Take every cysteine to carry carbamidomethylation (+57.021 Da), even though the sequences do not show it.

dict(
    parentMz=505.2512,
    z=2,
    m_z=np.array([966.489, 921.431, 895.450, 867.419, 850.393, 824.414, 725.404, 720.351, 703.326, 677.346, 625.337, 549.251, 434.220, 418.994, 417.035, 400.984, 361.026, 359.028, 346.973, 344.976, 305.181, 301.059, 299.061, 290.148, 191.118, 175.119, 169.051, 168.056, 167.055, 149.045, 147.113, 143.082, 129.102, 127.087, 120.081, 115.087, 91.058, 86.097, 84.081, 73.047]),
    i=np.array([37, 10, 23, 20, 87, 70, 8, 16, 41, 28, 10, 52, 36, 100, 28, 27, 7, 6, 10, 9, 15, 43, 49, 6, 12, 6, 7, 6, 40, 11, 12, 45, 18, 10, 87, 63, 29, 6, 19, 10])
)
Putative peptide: AAFK(carb)DEGTK
Assignment confidence: 90%
Modified residues: carbamylation on K4 | Molecular formula: C43H68N12O16 | Monoisotopic mass: 1008.4876 Da | Precursor error: +0.2 ppm | Matched intensity: 47% | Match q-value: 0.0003 | Precursor neutral mass: 1008.488 Da | Order not shown by the fragments: G7-T8
Marked peaks:
imm. K-NH3: 84.081
a2: 115.087
imm. F: 120.081
y1-H2O: 129.102
b2: 143.082
y1: 147.113
b3: 290.148
y3: 305.181
y4: 434.220
y5: 549.251
y6-NH3: 703.326
y6: 720.351
y7-NH3: 850.393
y7: 867.419
y8-NH3: 921.431

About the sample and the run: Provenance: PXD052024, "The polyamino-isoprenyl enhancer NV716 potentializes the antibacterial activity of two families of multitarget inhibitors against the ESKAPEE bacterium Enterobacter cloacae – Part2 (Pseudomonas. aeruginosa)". Biological source: Pseudomonas aeruginosa BWHPSA046. Lysate (1 mg/mL) incubated with CyC32yne 200 µM or DMSO overnight; click reaction with desthiobiotin-PEG3-azide; acetone precipitation; streptavidin enrichment; in-gel trypsin digestion; nanoLC-MS/MS on Q Exactive Plus (HCD). Experimental condition: strain: PAO1; material: total cell lysate; extract: streptavidin enrichment of desthiobiotin-clicked proteins. Digestion protease: trypsin. Acquired on Q Exactive Plus. Processing: isotope clusters collapsed and converted to charge 1; other peaks left as measured.